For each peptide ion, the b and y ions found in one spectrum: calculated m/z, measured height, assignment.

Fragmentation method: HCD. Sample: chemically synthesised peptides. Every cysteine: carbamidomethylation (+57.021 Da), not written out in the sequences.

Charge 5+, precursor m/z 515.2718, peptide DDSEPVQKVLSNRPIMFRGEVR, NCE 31
* 175.119 -> 22 (y1)
* 231.061 -> 41 (b2)
* 274.187 -> 24 (y2)
* 318.093 -> 4 (b3)
* 460.251 -> 2 (y4)
* 487.930 -> 22 (y12+++)
* 525.624 -> 41 (y13+++)
* 552.803 -> 11 (y9++)
* 558.647 -> 48 (y14+++)
* 601.345 -> 46 (y15+++)
* 644.032 -> 87 (y16+++)
* 677.054 -> 28 (y17+++)
* 709.405 -> 100 (y18+++)
* 752.420 -> 2 (y19+++)
* 837.467 -> 2 (y14++)
* 901.515 -> 2 (y15++)

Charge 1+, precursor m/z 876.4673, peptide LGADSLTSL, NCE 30
* 171.113 -> 18 (b2)
* 219.134 -> 13 (y2)
* 242.150 -> 16 (b3)
* 320.182 -> 23 (y3)
* 357.177 -> 87 (b4)
* 433.266 -> 10 (y4)
* 444.209 -> 100 (b5)
* 520.298 -> 12 (y5)
* 557.293 -> 46 (b6)
* 658.341 -> 34 (b7)
* 745.373 -> 19 (b8)

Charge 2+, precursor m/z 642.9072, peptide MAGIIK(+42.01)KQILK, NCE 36
* 147.113 -> 46 (y1)
* 203.085 -> 48 (b2)
* 260.106 -> 100 (b3)
* 260.197 -> 33 (y2)
* 373.190 -> 23 (b4)
* 373.281 -> 14 (y3)
* 400.274 -> 8 (y6++)
* 456.816 -> 15 (y7++)
* 501.340 -> 27 (y4)
* 513.358 -> 3 (y8++)
* 541.868 -> 21 (y9++)
* 577.387 -> 25 (y10++)
* 629.434 -> 32 (y5)
* 656.380 -> 5 (b6)
* 784.475 -> 3 (b7)
* 799.540 -> 60 (y6)
* 912.624 -> 62 (y7)
* 1025.618 -> 10 (b9)
* 1082.730 -> 27 (y9)
* 1153.767 -> 13 (y10)

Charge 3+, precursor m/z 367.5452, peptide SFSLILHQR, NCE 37
* 175.119 -> 59 (y1)
* 220.622 -> 37 (y3++)
* 235.108 -> 12 (b2)
* 277.164 -> 16 (y4++)
* 303.178 -> 37 (y2)
* 333.706 -> 5 (y5++)
* 440.236 -> 80 (y3)
* 553.320 -> 100 (y4)
* 666.405 -> 58 (y5)
* 779.489 -> 3 (y6)
* 866.521 -> 3 (y7)

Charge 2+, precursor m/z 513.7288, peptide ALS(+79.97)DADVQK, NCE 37
* 147.113 -> 62 (y1)
* 185.128 -> 59 (b2)
* 275.171 -> 100 (y2)
* 352.127 -> 4 (b3)
* 374.240 -> 80 (y3)
* 489.267 -> 56 (y4)
* 560.304 -> 88 (y5)
* 653.218 -> 6 (b6)
* 675.331 -> 33 (y6)
* 842.329 -> 26 (y7)

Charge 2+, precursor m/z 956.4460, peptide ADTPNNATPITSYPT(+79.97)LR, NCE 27
* 175.119 -> 12 (y1)
* 288.203 -> 12 (y2)
* 566.270 -> 28 (y4)
* 613.258 -> 8 (b6)
* 684.295 -> 15 (b7)
* 729.333 -> 9 (y5)
* 785.342 -> 29 (b8)
* 812.890 -> 35 (y14++)
* 816.365 -> 10 (y6)
* 863.414 -> 6 (y15++)
* 917.413 -> 18 (y7)
* 1127.550 -> 100 (y9)
* 1228.597 -> 37 (y10)
* 1299.634 -> 14 (y11)